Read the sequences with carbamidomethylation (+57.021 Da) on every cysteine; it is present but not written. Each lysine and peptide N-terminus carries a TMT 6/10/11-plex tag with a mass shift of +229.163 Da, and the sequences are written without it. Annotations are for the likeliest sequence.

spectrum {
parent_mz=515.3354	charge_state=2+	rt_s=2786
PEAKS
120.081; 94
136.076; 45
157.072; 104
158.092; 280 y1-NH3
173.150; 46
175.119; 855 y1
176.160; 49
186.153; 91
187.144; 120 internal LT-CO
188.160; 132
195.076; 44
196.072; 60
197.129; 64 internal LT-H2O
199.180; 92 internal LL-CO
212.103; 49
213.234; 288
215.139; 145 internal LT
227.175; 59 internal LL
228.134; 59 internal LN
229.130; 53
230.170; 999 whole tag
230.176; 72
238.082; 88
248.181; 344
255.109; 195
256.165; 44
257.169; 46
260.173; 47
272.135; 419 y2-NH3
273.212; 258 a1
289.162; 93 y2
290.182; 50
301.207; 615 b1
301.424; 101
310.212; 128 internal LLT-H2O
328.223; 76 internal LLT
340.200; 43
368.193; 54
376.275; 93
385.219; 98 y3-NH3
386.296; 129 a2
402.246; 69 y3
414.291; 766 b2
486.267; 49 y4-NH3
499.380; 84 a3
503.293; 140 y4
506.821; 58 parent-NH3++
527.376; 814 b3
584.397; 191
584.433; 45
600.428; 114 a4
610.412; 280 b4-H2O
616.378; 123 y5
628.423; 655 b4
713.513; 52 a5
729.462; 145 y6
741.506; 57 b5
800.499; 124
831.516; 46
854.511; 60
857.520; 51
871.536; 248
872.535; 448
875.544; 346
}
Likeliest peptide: ALLTLNR, probability 99%
Chemical formula: C43[13C]4H85N12[15N]O12
Calculated monoisotopic mass: 1028.6545 Da
Mass error: +1.7 ppm
Backbone bonds with an ion: 6 of 6
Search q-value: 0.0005
From protein: Inward rectifier potassium channel 16 (Kcnj16, Q9Z307)
Position in protein: 406-412
Species: Mus musculus
Observed mass: 1028.656 Da

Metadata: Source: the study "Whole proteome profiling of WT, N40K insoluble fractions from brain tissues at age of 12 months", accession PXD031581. In terms of species, the sample is from Mus musculus. Sample details: run type: fraction series; material: hippocampus; time: 12 months of age; extract: RIPA-insoluble fraction (8 M urea, 2% SDS); tmt mix: wild type and N40K transgenic; fraction: 33. enzyme=trypsin. Which instrument and fragmentation? Q Exactive HF and HCD.